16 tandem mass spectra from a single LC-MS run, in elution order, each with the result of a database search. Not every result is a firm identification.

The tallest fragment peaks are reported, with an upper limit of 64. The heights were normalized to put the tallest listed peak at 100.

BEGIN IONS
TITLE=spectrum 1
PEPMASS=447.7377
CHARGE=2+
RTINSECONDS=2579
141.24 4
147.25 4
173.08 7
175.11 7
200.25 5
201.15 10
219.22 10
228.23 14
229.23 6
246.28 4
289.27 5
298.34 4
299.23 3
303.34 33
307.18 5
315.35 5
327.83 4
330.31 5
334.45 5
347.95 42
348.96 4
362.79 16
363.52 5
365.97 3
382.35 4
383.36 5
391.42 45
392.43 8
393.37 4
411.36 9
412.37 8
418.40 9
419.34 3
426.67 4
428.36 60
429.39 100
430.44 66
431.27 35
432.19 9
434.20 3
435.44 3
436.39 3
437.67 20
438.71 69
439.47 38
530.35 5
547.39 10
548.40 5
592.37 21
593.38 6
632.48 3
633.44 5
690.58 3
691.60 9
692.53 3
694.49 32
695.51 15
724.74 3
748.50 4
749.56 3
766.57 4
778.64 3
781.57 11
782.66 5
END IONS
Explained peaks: y1 +K (147.25) | y2 +R (303.34) | y3 +D (418.40) | y4 +E (547.39) | y5 +F (694.49) | y5^2 (347.95) | y6 +S (781.57) | y6^2 (391.42) | b2 +IS (201.15) | b5 +FED (592.37) | b6 +R (748.50) | y4-NH3 (530.35) | b3-H2O (330.31) | precursor-H2O^2 (438.71) | y3+i (419.34) | y4+i (548.40) | b5+i (593.38) | y5+i (695.51) | y6+i (782.66)
Interpretation: ISFEDRK (almost certain)
Mods: none
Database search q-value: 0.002
Taxon: Homo sapiens

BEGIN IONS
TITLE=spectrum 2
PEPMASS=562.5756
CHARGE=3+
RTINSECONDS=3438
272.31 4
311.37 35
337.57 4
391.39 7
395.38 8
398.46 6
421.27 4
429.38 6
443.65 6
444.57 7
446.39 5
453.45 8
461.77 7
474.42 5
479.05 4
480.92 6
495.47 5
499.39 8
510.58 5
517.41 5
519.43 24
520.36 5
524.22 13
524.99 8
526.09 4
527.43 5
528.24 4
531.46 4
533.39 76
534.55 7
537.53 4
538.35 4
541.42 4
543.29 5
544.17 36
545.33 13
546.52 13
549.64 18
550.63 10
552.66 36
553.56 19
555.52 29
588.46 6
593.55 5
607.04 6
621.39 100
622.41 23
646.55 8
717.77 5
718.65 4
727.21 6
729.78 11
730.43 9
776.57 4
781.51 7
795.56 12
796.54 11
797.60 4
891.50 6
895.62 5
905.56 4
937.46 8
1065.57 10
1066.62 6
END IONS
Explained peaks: y3 +GYR (395.38) | y4 +E (524.22) | y5 +P (621.39) | y5^2 (311.37) | y6 +C(+57.02) (781.51) | y6^2 (391.39) | y9^2 +C(+71.04)QE (607.04) | y11^2 +MD (729.78) | b4 (474.42) | b6 +C(+71.04)Q (776.57) | b7 +E (905.56) | b7^2 (453.45) | b8 +C(+57.02) (1065.57) | b8^2 (533.39) | b10^2 +PE (646.55) | y5+i (622.41) | b8+i (1066.62)
Interpretation: VKMDC(+71.04)QEC(+57.02)PEGYR (about even)

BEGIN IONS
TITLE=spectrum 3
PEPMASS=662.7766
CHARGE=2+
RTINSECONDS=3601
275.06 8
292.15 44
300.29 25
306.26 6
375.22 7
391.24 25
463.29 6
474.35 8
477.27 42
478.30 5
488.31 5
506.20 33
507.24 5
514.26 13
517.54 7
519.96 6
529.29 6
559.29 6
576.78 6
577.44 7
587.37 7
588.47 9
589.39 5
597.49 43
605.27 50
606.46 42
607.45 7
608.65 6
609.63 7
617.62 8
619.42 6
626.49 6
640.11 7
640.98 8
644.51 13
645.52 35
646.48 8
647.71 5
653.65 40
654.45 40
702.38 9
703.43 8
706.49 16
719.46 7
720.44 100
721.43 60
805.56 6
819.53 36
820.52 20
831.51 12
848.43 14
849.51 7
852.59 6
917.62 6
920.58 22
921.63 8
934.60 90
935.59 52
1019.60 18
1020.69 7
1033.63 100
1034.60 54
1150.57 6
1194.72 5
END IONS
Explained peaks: y3 +C(+71.04)QR (477.27) | y5 +NE (720.44) | y6 +V (819.53) | y7 +D (934.60) | y8 +V (1033.63) | y8^2 (517.54) | y9^2 +C(+57.02) (597.49) | b2 +MC(+57.02) (292.15) | b3 +V (391.24) | b4 +D (506.20) | b5 +V (605.27) | b6 +N (719.46) | b7 +E (848.43) | b9 +C(+71.04)Q (1150.57) | b4-H2O (488.31) | b5-H2O (587.37) | b7-NH3 (831.51) | a5 (577.44) | y9-H2O^2 or y4-H2O (588.47) | b6-NH3 or y5-H2O (702.38) | precursor-H2O^2 (653.65) | b4+i (507.24) | y5+i (721.43) | y6+i (820.52) | b7+i (849.51) | y7+i (935.59) | y8+i (1034.60)
Interpretation: MC(+57.02)VDVNEC(+71.04)QR (more likely than not)

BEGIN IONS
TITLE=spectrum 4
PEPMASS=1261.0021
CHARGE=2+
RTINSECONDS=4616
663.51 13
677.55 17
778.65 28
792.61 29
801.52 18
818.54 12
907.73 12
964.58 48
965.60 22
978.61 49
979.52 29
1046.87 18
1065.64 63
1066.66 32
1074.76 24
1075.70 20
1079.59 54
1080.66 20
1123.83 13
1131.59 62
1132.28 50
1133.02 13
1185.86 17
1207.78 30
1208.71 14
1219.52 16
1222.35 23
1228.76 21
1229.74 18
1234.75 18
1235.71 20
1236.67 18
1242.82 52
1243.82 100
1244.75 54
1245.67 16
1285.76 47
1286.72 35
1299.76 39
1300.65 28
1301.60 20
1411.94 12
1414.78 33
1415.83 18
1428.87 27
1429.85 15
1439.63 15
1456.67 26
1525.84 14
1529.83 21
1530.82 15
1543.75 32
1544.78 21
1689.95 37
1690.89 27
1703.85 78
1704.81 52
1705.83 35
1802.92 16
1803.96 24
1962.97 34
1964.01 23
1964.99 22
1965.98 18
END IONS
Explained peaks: y5 (677.55) | y6 +D (792.61) | y8 +GE (978.61) | y9 +T (1079.59) | y10 +Y (1242.82) | y11 +G (1299.76) | y12 +E (1428.87) | y14 +C(+57.02)D (1703.85) | y15 +V (1802.92) | y16 +C(+57.02) (1962.97) | y18^2 +GQ (1074.76) | y19^2 +N (1131.59) | b7 (818.54) | b7-NH3 (801.52) | y18-H2O^2 or a9 (1065.64) | y13 or b13 (1543.75) | y8+i (979.52) | y9+i (1080.66) | y11+i (1300.65) | y12+i (1429.85) | y14+i (1704.81) | y16+i (1964.01)
Interpretation: C(+57.02)VNGQC(+57.02)VC(+57.02)DEGYTGEDC(+71.04)SQLR (more likely than not)

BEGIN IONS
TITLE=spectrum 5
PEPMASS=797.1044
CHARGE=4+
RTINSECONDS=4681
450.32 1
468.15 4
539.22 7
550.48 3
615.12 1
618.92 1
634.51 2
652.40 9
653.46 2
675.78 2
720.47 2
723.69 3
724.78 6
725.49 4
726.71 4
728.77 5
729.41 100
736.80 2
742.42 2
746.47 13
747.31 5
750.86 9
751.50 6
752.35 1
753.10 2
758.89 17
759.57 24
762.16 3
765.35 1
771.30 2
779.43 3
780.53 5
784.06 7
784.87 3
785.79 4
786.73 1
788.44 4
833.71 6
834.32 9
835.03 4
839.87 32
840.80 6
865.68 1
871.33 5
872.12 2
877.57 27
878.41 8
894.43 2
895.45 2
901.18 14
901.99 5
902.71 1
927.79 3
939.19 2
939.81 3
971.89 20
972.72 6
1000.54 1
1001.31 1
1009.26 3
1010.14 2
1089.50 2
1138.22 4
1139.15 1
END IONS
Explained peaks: no ion series assigned
Interpretation: unknown

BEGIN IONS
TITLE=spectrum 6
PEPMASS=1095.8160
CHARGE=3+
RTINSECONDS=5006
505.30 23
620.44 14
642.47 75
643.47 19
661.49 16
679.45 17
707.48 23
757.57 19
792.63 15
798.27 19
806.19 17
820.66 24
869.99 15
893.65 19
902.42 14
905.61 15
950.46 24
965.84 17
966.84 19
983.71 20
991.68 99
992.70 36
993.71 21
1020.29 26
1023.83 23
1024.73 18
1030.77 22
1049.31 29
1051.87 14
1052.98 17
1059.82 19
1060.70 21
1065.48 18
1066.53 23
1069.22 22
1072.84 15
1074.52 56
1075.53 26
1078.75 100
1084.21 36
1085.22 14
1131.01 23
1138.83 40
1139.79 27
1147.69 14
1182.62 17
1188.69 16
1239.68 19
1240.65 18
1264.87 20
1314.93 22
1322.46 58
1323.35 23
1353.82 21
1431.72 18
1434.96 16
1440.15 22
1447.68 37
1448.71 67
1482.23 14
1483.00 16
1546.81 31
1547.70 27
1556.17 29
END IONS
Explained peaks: y5 (642.47) | y6 +D (757.57) | y8 +SM(+15.99) (991.68) | y9 +F (1138.83) | y10 +T (1239.68) | y10^2 (620.44) | y11 +N (1353.82) | y13^2 +QE (806.19) | y15^2 +GA (869.99) | b10 (1059.82) | b11 +E (1188.69) | b17^2 (902.42) | b20^2 +ENT (1074.52) | b24^2 (1322.46) | b28^2 (1556.17) | b17-H2O^2 (893.65) | b27-H2O^2 or y12 (1483.00) | y5+i (643.47) | y8+i (992.70) | y9+i (1139.79) | y10+i (1240.65)
Interpretation: AGVYPEKDQAEN(+0.98)EDGAQENTFSM(+15.99)DPQLER (about even); alternatively AGVYPEKDQAENEDGAQ(+0.98)ENTFSM(+15.99)DPQLER (less likely); alternatively AGVYPEKDQ(+0.98)AENEDGAQENTFSM(+15.99)DPQLER (less likely)
Same sequence; the site is what is uncertain.
Taxon: Homo sapiens

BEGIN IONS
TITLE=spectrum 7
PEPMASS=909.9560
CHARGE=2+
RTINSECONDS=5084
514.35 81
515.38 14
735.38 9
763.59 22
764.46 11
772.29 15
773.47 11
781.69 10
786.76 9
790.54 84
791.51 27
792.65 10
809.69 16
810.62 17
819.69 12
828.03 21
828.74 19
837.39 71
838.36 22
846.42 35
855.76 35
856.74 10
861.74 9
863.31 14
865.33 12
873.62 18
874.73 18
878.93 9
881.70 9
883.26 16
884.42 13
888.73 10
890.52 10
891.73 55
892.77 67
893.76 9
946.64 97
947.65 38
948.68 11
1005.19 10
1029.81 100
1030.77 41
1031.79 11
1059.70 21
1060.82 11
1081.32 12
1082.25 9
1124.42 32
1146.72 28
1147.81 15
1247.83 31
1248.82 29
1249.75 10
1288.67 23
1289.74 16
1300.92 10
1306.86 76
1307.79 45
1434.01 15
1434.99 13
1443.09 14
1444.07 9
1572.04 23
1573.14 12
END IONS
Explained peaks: y7 (790.54) | y8 +R (946.64) | y9 +I (1059.70) | y10 +S (1146.72) | y11 +T (1247.83) | y13 +SV (1434.01) | y16^2 +QSI (881.70) | b9 (873.62) | b10 +R (1029.81) | b12 +PC(+71.04) (1300.92) | b15 +AAE (1572.04) | b15^2 (786.76) | b16^2 +T (837.39) | y7+i (791.51) | y8+i (947.65) | b10+i (1030.77) | y9+i (1060.82) | y10+i (1147.81) | y11+i (1248.82) | y13+i (1434.99) | b15+i (1573.14)
Interpretation: GQSISVTSIRPC(+71.04)AAETQ (more likely than not)

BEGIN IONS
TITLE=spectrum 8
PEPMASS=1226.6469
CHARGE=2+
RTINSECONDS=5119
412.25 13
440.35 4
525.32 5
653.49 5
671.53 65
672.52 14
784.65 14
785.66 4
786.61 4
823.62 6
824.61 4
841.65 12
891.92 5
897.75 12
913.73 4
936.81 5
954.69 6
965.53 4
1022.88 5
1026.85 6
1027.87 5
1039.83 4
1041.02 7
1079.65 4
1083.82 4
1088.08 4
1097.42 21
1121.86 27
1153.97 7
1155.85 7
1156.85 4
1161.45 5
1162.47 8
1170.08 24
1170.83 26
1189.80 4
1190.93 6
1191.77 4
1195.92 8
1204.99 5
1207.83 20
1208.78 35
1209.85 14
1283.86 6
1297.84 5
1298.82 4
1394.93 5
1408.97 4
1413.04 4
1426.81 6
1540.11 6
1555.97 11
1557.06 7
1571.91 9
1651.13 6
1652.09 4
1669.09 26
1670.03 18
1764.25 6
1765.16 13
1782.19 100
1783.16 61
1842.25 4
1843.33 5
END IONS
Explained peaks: y6 (671.53) | y7 +L (784.65) | y8 +L (897.75) | y9 +E (1026.85) | y10 +E (1155.85) | y11 +K (1283.86) | y13 +QQ (1540.11) | y15 +C(+71.04)Q (1842.25) | y17^2 +TT (1022.88) | y19^2 +PT (1121.86) | b8 (913.73) | b11 +QQK (1297.84) | b12 +E (1426.81) | b13 +E (1555.97) | b14 +L (1669.09) | b15 +L (1782.19) | b19^2 (1097.42) | y6-H2O (653.49) | y12-NH3 (1394.93) | b12-H2O (1408.97) | b15-NH3 (1765.16) | y6+i (672.52) | y10+i (1156.85) | b11+i (1298.82) | b13+i (1557.06) | b14+i (1670.03) | b15+i (1783.16) | y15+i (1843.33)
Interpretation: LPPTTTC(+71.04)QQQKEELLPAQDIK (more likely than not)

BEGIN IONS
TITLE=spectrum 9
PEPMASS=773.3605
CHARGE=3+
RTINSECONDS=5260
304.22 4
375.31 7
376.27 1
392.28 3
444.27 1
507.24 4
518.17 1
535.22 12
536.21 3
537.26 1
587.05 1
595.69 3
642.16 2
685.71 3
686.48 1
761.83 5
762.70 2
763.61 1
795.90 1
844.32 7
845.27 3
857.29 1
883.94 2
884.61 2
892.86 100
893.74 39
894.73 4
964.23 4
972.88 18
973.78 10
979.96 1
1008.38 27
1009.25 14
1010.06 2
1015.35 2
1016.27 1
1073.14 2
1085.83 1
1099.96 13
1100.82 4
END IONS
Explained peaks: y13^2 (642.16) | y14^2 +S (685.71) | y17^2 +PGY (844.32) | y18^2 +P (892.86) | y19^2 +C(+57.02) (972.88) | y20^2 +A (1008.38) | b2 +C(+57.02)E(+14.02) (304.22) | b3 +A (375.31) | b4 +C(+57.02) (535.22) | a4 (507.24) | b3+i (376.27) | b4+i (536.21)
Interpretation: C(+57.02)E(+14.02)AC(+57.02)PPGYSGPTHQGVGLAFAK (about even)

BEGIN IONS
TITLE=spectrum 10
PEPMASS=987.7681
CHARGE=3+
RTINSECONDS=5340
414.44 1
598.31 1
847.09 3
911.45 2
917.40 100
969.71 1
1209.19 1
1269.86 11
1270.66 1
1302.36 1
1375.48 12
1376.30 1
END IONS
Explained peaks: no ion series assigned
Interpretation: no peptide assigned

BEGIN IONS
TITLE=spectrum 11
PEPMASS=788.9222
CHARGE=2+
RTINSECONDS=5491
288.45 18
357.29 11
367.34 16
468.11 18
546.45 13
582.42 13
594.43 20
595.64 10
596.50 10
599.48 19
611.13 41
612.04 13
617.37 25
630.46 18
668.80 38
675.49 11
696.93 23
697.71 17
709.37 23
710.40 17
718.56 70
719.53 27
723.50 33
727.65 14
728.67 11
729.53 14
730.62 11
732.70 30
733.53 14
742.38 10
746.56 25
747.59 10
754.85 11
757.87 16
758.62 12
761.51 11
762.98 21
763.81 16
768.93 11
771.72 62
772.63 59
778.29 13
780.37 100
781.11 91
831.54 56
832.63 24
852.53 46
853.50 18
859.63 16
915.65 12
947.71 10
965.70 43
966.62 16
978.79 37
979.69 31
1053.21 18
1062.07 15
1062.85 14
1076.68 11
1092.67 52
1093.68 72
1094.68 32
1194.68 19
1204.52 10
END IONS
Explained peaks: y2 +LR (288.45) | y4 +EE (546.45) | y5 +A (617.37) | y6 +T (718.56) | y7 +I (831.54) | y8 +F (978.79) | y9 +N (1092.67) | y10^2 +K (611.13) | y11^2 +D (668.80) | y12^2 +G (696.93) | y13^2 +A (732.70) | b4 (357.29) | b6 +KN (599.48) | b7 +F (746.56) | b8 +I (859.63) | b6-NH3 (582.42) | b7-NH3 (729.53) | precursor-H2O^2 (780.37) | y6+i (719.53) | b7+i (747.59) | y7+i (832.63)
Interpretation: LAGDKNFITAEELR (almost certain)
Mods: none
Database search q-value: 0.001
Taxon: Homo sapiens

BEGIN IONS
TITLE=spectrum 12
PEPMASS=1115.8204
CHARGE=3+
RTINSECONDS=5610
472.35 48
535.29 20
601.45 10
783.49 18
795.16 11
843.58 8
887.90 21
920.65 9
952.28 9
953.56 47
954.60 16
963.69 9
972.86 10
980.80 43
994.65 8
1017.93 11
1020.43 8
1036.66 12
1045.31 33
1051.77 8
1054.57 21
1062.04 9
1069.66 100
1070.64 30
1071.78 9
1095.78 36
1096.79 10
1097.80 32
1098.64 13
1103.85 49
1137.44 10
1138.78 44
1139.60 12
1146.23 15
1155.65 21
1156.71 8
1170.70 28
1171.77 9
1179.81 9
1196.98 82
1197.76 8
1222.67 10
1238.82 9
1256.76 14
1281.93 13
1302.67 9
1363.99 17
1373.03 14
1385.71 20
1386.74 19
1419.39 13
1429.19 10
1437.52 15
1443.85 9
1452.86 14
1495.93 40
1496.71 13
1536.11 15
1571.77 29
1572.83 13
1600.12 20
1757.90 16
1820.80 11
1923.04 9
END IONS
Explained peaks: y4 (472.35) | y5 +E (601.45) | y7 +EL (843.58) | y9 +PE (1069.66) | y9^2 (535.29) | y10 +T (1170.70) | y13^2 +C(+57.02)EQ(+0.98) (795.16) | y15^2 +GE (887.90) | y17^2 +GE (980.80) | y18^2 +E (1045.31) | y19^2 +T (1095.78) | y21^2 +TT (1196.98) | y26^2 (1452.86) | y27^2 +S (1495.93) | b8 (783.49) | b10 +GI (953.56) | b11 +T (1054.57) | b12 +T (1155.65) | b13 +T (1256.76) | b14 +E (1385.71) | b16 +GE (1571.77) | b22^2 (1138.78) | b26^2 (1373.03) | b29^2 +EPV (1536.11) | y26-H2O^2 (1443.85) | y18-H2O^2 or b11-H2O (1036.66) | b18 or y15-NH3 (1757.90) | y9+i (1070.64) | b12+i (1156.71) | y10+i (1171.77) | b14+i (1386.74) | b16+i (1572.83)
Interpretation: GPAESPDEGITTTEGEGEC(+57.02)EQ(+0.98)TPEELEPVEK (highly likely)
Mods: carbamidomethylation on C19 and deamidation on Q21
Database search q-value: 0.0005
Taxon: Homo sapiens

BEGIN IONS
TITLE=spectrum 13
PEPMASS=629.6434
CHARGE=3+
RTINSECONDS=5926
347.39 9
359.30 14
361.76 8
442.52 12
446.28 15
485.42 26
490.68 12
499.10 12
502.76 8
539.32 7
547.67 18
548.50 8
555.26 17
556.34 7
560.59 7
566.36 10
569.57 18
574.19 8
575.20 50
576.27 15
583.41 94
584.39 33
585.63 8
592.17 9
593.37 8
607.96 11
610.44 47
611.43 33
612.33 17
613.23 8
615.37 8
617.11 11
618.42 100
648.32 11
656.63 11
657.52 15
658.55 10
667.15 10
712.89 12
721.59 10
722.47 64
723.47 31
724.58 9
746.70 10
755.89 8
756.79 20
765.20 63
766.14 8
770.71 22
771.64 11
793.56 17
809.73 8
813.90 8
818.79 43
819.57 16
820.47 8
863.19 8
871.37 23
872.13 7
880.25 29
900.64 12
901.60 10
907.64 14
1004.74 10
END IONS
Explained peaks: y3 +AEK (347.39) | y4 +V (446.28) | y5 +E (575.20) | y6 +F (722.47) | y6^2 (361.76) | y7 +A (793.56) | y8 +N (907.64) | y9 +N(-17.03) (1004.74) | y9^2 (502.76) | y12^2 +TNL (667.15) | y14^2 +PV (765.20) | y16^2 +DD (880.25) | b3 +KDD (359.30) | b5 +PV (555.26) | b8^2 +TNL (442.52) | b11^2 +N(-17.03)NA (583.41) | b13^2 +FE (721.59) | b5+i (556.34) | y5+i (576.27) | y6+i (723.47)
Interpretation: KDDPVTNLN(-17.03)NAFEVAEK (about even); alternatively KDDPVTNLNN(-17.03)AFEVAEK (less likely); alternatively KDDPVTN(-17.03)LNNAFEVAEK (less likely)
Same sequence; the site is what is uncertain.

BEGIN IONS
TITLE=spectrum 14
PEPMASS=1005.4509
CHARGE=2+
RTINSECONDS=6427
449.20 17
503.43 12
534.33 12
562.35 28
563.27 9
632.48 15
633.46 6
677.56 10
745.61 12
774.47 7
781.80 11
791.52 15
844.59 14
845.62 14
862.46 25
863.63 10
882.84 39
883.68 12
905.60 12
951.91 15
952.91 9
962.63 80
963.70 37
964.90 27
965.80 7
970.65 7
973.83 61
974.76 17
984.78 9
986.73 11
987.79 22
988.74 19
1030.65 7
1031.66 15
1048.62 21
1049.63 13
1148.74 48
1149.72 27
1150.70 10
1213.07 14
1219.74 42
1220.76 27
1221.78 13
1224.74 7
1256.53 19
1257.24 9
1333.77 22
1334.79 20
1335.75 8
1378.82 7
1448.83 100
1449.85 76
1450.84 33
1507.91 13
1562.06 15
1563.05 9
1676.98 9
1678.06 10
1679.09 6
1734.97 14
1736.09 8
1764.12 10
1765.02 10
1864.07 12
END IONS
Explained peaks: y4 (503.43) | y5 +E (632.48) | y6 +L (745.61) | y7 +C(+57.02) (905.60) | y8 +G (962.63) | y9 +W (1148.74) | y10 +A (1219.74) | y11 +N (1333.77) | y12 +N(+0.98) (1448.83) | y13^2 +I (781.80) | y14 +D (1676.98) | y15^2 +S (882.84) | b4 (449.20) | b5 +I (562.35) | b6 +N(+0.98) (677.56) | b7 +N (791.52) | b8 +A (862.46) | b9 +W (1048.62) | b12 +GC(+57.02)L (1378.82) | b13 +E (1507.91) | b15 +QV (1734.97) | b16 +E (1864.07) | b7-NH3 (774.47) | b8-H2O (844.59) | b9-H2O (1030.65) | b9-NH3 (1031.66) | a5 (534.33) | b5+i (563.27) | y5+i (633.46) | b8+i (863.63) | y8+i (963.70) | b9+i (1049.63) | y9+i (1149.72) | y10+i (1220.76) | y11+i (1334.79) | y12+i (1449.85) | y14+i (1678.06) | b15+i (1736.09)
Interpretation: M(+15.99)VSDIN(+0.98)NAWGC(+57.02)LEQVEK (more likely than not); alternatively M(+15.99)VSDINN(+0.98)AWGC(+57.02)LEQVEK (less likely)
Same sequence; the site is what is uncertain.
Taxon: Homo sapiens

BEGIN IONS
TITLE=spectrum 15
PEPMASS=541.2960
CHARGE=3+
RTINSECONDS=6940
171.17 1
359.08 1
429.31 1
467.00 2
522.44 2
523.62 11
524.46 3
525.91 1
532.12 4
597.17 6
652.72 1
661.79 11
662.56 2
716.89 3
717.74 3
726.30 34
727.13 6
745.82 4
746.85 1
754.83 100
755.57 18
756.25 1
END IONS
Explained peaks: y9^2 (523.62) | y11^2 +EF (661.79) | y12^2 +E (726.30) | y13^2 +G (754.83) | b4 (429.31)
Interpretation: IGEEFLTDLSQ(+0.98)LKK (highly likely)
Mods: deamidation on Q11
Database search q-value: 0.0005
Taxon: Homo sapiens

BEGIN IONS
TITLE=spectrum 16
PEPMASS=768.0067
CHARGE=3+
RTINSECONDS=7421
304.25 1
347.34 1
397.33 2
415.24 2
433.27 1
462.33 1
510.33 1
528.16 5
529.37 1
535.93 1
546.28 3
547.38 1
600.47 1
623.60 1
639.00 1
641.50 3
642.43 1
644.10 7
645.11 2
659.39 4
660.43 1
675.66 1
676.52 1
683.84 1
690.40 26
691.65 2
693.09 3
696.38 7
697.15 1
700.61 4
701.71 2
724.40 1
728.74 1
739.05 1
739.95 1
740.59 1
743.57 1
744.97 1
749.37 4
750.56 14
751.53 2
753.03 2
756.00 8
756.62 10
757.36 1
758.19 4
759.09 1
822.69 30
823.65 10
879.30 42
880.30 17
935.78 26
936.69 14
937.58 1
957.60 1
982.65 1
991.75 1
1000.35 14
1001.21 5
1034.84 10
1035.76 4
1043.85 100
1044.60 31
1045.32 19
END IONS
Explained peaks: y10^2 (644.10) | y11^2 +L (700.61) | y13^2 +DE (822.69) | y14^2 +I (879.30) | y15^2 +L (935.78) | y16^2 +E (1000.35) | y17^2 +S (1043.85) | b5 (546.28) | b6 +I (659.39) | y12-H2O^2 (756.00) | b4-H2O (415.24) | b5-H2O (528.16) | y17-H2O^2 or y17-NH3^2 (1034.84) | b5+i (547.38) | b6+i (660.43)
Interpretation: SESELIDELSEDFDRSEC(+71.04)K (more likely than not)

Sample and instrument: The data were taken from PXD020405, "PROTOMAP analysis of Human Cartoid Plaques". The sample was taken from Homo sapiens. The study compares the proteome of ruptured (ulcerated) regions of human carotid atherosclerotic plaques with stable plaque tissue from the same specimens, using the PROTOMAP approach. Digestion: trypsin. How were the ions fragmented? By CID. Fragment masses are of low resolution, good to about 0.5 m/z.